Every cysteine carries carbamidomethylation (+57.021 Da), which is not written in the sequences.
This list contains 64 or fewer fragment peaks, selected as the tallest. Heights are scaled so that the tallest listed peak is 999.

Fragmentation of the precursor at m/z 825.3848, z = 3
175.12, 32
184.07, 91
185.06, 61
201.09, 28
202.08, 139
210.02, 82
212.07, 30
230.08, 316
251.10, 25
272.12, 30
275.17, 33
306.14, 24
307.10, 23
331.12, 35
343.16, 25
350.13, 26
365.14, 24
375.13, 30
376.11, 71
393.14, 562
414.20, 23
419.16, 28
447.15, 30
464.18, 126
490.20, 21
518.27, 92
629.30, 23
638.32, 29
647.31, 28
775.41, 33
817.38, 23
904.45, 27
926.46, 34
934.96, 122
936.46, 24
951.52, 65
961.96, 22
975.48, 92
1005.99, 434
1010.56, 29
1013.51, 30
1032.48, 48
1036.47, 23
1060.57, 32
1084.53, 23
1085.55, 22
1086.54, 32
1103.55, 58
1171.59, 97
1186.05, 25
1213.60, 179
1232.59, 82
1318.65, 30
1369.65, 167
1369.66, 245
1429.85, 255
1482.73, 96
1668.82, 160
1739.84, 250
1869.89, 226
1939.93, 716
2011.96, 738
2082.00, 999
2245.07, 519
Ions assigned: 275.17 = y(2) +QK, 518.27 = y(4) +GW, 647.31 = y(5) +E, 775.41 = y(6) +K, 904.45 = y(7) +E, 975.48 = y(8) +A, 1103.55 = y(9) +Q, 1232.59 = y(10) +E, 1369.65 = y(11) +H, 1482.73 = y(12) +L, 1668.82 = y(13) +W, 1739.84 = y(14) +A, 934.96 = y(15)^2 +E, 1939.93 = y(16) +A, 1005.99 = y(17)^2 +A, 2082.00 = y(18) +A, 2245.07 = y(19) +Y, 230.08 = b(2) +ND, 393.14 = b(3) +Y, 464.18 = b(4) +A, 629.30 = y(5)-H2O, 1085.55 = y(9)-H2O, 961.96 = y(16)-NH3^2, 1032.48 = y(18)-H2O^2, 212.07 = b(2)-H2O, 375.13 = b(3)-H2O, 376.11 = b(3)-NH3, 447.15 = b(4)-NH3, 202.08 = a(2), 365.14 = a(3), 201.09 = int(AE), 272.12 = int(AAE), 306.14 = int(YAA), 343.16 = int(AAAE)
Peptide matches:
  NDYAAAEAWLHEQAEKEGWQK (0.99)
Modified residues: none; Molecular formula: C110H156N30O36; Matched intensity: 68%; Backbone bonds with an ion: 17 of 20; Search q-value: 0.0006; Species: Nematostella vectensis; Neutral mass: 2473.133 Da

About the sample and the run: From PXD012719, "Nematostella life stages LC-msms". Species of origin: Nematostella vectensis. Digestion was done with trypsin. Mass spectrometer: Q Exactive. The software merged each recognised isotope cluster into one peak at charge 1.